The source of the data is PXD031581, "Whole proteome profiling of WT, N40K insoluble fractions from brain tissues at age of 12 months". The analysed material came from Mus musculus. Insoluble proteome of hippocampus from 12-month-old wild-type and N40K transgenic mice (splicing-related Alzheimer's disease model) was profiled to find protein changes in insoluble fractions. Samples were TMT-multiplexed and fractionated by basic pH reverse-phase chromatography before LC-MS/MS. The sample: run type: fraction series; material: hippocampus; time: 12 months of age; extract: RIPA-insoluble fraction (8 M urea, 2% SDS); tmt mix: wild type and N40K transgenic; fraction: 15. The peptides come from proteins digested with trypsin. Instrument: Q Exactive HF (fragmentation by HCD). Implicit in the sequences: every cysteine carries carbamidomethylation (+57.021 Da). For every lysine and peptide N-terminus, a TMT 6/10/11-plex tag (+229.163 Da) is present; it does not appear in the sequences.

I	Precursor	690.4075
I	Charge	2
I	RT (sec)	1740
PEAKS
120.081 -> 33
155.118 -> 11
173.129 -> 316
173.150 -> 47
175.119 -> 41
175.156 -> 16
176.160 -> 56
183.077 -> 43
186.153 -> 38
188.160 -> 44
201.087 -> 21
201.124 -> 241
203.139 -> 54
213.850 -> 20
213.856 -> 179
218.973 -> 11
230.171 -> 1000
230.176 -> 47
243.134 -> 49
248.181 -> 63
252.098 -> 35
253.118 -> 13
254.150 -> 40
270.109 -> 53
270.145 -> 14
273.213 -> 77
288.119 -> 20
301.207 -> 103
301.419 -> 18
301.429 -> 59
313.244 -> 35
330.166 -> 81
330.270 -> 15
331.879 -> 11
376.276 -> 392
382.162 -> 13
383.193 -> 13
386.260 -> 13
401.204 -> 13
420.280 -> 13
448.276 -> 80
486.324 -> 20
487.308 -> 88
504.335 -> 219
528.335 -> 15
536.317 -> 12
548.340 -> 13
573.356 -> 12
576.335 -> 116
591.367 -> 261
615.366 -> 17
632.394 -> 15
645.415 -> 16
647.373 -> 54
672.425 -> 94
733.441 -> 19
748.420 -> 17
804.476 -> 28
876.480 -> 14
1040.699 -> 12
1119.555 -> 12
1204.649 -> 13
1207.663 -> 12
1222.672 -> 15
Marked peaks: 376.276 (y1) | 504.335 (y2) | 632.394 (y3) | 733.441 (y4) | 804.476 (y5) | 301.207 (b1) | 448.276 (b2) | 576.335 (b3) | 647.373 (b4) | 748.420 (b5) | 876.480 (b6) | 486.324 (y2-18) | 487.308 (y2-17) | 615.366 (y3-17) | 273.213 (a1) | 420.280 (a2) | 548.340 (a3) | 120.081 (F immonium) | 230.171 (intact tag)
Top candidate: AFQATQQK [99%]
Modifications: only the fixed ones | Formula: C56[13C]8H104N14[15N]2O17 | Theoretical neutral mass: 1378.7974 Da | Precursor mass error: +2.2 ppm | Bond coverage: 7 of 7 | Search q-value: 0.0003 | Protein match: Histone-lysine N-methyltransferase SETD7 (Setd7, Q8VHL1) | Protein positions: 359-366 | Species: Mus musculus | Neutral mass: 1378.800 Da